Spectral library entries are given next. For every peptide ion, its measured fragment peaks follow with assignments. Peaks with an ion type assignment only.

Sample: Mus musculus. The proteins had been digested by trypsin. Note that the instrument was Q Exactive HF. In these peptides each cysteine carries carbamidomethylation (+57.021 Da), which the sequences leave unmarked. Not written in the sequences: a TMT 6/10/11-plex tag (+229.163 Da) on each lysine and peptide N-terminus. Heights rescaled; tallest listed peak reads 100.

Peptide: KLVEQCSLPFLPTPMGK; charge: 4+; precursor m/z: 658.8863
m/z: 120.081 Int.: 37 F immonium
m/z: 171.113 Int.: 25 internal PT-CO
m/z: 181.097 Int.: 17 internal PT-H2O
m/z: 199.108 Int.: 12 internal PT
m/z: 217.134 Int.: 42 internal PF-CO
m/z: 230.170 Int.: 70 tag ion
m/z: 245.128 Int.: 27 internal PF
m/z: 331.199 Int.: 32 y4 2+
m/z: 350.760 Int.: 8 b2 2+
m/z: 376.276 Int.: 53 y1
m/z: 400.294 Int.: 13 b3 2+
m/z: 433.297 Int.: 84 y2
m/z: 464.815 Int.: 26 b4 2+
m/z: 528.844 Int.: 31 b5 2+
m/z: 564.338 Int.: 61 y3
m/z: 587.428 Int.: 11 b1
m/z: 608.860 Int.: 53 b6 2+
m/z: 643.371 Int.: 57 b7-H2O 2+
m/z: 652.376 Int.: 100 b7 2+
m/z: 661.391 Int.: 80 y4
m/z: 699.913 Int.: 26 b8-H2O 2+
m/z: 700.512 Int.: 8 b2
m/z: 708.918 Int.: 37 b8 2+
m/z: 762.437 Int.: 7 y5
m/z: 799.581 Int.: 10 b3
m/z: 859.491 Int.: 18 y6
m/z: 928.624 Int.: 10 b4
m/z: 1056.682 Int.: 8 b5
m/z: 1303.743 Int.: 8 b7
Estimated confidence: 0.99

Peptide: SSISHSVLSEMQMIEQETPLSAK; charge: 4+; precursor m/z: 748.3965
m/z: 183.149 Int.: 39 internal PL-CO
m/z: 211.144 Int.: 13 internal PL
m/z: 217.082 Int.: 8 internal SE
m/z: 230.113 Int.: 9 internal EQ-CO
m/z: 230.170 Int.: 83 tag ion
m/z: 240.098 Int.: 26 internal EQ-H2O
m/z: 243.134 Int.: 8 internal IE
m/z: 258.108 Int.: 14 internal EQ
m/z: 260.106 Int.: 17 internal MQ
m/z: 371.208 Int.: 24 b5 2+
m/z: 372.744 Int.: 9 y5 2+
m/z: 376.276 Int.: 76 y1
m/z: 405.719 Int.: 59 b6-H2O 2+
m/z: 414.724 Int.: 73 b6 2+
m/z: 447.313 Int.: 45 y2
m/z: 455.253 Int.: 58 b7-H2O 2+
m/z: 464.258 Int.: 45 b7 2+
m/z: 517.318 Int.: 14 b3
m/z: 520.801 Int.: 66 b8 2+
m/z: 534.345 Int.: 97 y3
m/z: 555.311 Int.: 36 b9-H2O 2+
m/z: 564.317 Int.: 24 b9 2+
m/z: 586.340 Int.: 8 b4-H2O
m/z: 604.350 Int.: 31 b4
m/z: 619.833 Int.: 74 b10-H2O 2+
m/z: 628.838 Int.: 76 b10 2+
m/z: 647.429 Int.: 24 y4
m/z: 694.358 Int.: 42 b11 2+
m/z: 741.410 Int.: 16 b5
m/z: 744.482 Int.: 100 y5
m/z: 758.388 Int.: 53 b12 2+
m/z: 823.907 Int.: 11 b13 2+
m/z: 828.441 Int.: 18 b6
m/z: 845.529 Int.: 14 y6
m/z: 909.498 Int.: 8 b7-H2O
m/z: 927.510 Int.: 13 b7
m/z: 1040.594 Int.: 14 b8
Estimated confidence: 0.99

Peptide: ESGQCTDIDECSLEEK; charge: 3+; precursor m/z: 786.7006
m/z: 133.043 Int.: 22 C(cam) immonium
m/z: 173.129 Int.: 8 internal SL-CO
m/z: 201.123 Int.: 17 internal SL
m/z: 217.082 Int.: 9 internal TD
m/z: 229.118 Int.: 6 internal DI
m/z: 230.170 Int.: 100 tag ion
m/z: 245.077 Int.: 21 internal DE
m/z: 331.218 Int.: 7 a1
m/z: 359.213 Int.: 22 b1
m/z: 376.275 Int.: 100 y1
m/z: 446.245 Int.: 7 b2
m/z: 503.266 Int.: 16 b3
m/z: 505.318 Int.: 59 y2
m/z: 616.350 Int.: 18 y3-H2O
m/z: 631.324 Int.: 50 b4
m/z: 634.361 Int.: 51 y3
m/z: 747.445 Int.: 11 y4
m/z: 791.356 Int.: 23 b5
m/z: 1007.430 Int.: 93 b7
m/z: 1235.539 Int.: 8 b9
Estimated confidence: 0.99

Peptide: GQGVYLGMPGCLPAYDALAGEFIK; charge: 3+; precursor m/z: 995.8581
m/z: 120.081 Int.: 13 F immonium
m/z: 133.043 Int.: 14 C(cam) immonium
m/z: 136.076 Int.: 17 Y immonium
m/z: 141.102 Int.: 15 internal PA-CO
m/z: 155.082 Int.: 13 internal PG
m/z: 169.097 Int.: 30 internal PA
m/z: 187.072 Int.: 5 internal DA
m/z: 211.144 Int.: 4 internal LP
m/z: 230.170 Int.: 40 tag ion
m/z: 258.109 Int.: 4 internal AGE
m/z: 279.098 Int.: 7 internal YD
m/z: 287.192 Int.: 6 b1
m/z: 300.156 Int.: 4 internal DAL
m/z: 315.112 Int.: 47 internal PGC
m/z: 332.160 Int.: 10 internal PAY
m/z: 334.140 Int.: 4 internal GEF
m/z: 350.135 Int.: 11 internal AYD
m/z: 376.276 Int.: 81 y1
m/z: 387.255 Int.: 4 a2
m/z: 415.250 Int.: 13 b2
m/z: 428.197 Int.: 11 internal PGCL
m/z: 447.188 Int.: 33 internal PAYD
m/z: 472.272 Int.: 21 b3
m/z: 489.360 Int.: 33 y2
m/z: 518.225 Int.: 15 internal PAYDA
m/z: 543.346 Int.: 30 a4
m/z: 571.340 Int.: 53 b4
m/z: 631.309 Int.: 4 internal PAYDAL
m/z: 636.429 Int.: 33 y3
m/z: 706.409 Int.: 13 a5
m/z: 734.404 Int.: 57 b5
m/z: 765.471 Int.: 9 y4
m/z: 819.493 Int.: 8 a6
m/z: 822.493 Int.: 44 y5
m/z: 847.488 Int.: 39 b6
m/z: 893.530 Int.: 31 y6
m/z: 904.509 Int.: 100 b7
m/z: 1006.614 Int.: 8 y7
m/z: 1007.556 Int.: 24 a8
m/z: 1035.550 Int.: 72 b8
m/z: 1077.652 Int.: 6 y8
m/z: 1192.679 Int.: 4 y9
m/z: 1321.660 Int.: 7 a11
m/z: 1349.655 Int.: 11 b11
m/z: 1462.740 Int.: 7 b12
m/z: 1523.834 Int.: 4 y12
Estimated confidence: 0.99